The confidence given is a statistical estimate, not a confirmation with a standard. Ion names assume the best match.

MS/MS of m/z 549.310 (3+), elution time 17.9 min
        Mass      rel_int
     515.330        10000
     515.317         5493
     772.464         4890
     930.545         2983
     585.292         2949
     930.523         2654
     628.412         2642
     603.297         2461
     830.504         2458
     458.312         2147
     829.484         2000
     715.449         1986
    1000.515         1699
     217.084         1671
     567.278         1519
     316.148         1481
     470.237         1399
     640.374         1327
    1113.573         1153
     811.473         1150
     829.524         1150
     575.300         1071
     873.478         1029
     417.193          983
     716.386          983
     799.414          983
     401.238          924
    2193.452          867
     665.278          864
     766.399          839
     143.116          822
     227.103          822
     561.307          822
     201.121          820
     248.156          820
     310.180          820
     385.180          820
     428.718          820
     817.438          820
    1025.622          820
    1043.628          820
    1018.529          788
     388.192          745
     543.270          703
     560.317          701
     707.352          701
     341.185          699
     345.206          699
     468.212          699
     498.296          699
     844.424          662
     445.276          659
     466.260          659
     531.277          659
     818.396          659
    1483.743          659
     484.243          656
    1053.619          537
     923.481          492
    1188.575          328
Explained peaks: 515.330 [y5]; 772.464 [y8]; 930.545 [y10]; 585.292 [b6-H2O]; 628.412 [y6]; 603.297 [b6]; 458.312 [y4]; 829.484 [y9]; 715.449 [y7]; 217.084 [b2]; 316.148 [b3]; 1113.573 [b12-H2O]; 811.473 [y9-H2O]; 417.193 [b4]; 716.386 [b7]; 799.414 [b8-H2O]; 401.238 [int. TSVI]; 817.438 [b8]; 1025.622 [y11-H2O]; 1043.628 [y11]; 498.296 [y5-NH3]
Suggested sequence: TDVTSVITGGSIGGLLR
Reliability: 0.80
Alternative assignments: TDVTSVLTGGSIGGLLR 0.20
The I/L forms fit the peaks equally well.

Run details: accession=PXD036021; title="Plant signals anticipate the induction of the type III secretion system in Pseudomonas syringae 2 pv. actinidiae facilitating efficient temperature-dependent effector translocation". The material is from Pseudomonas syringae. Conditions of this sample: material: culture supernatant (secretome); medium: hrp-inducing minimal medium (HIM). Enzyme: trypsin. Which instrument? TripleTOF 5600.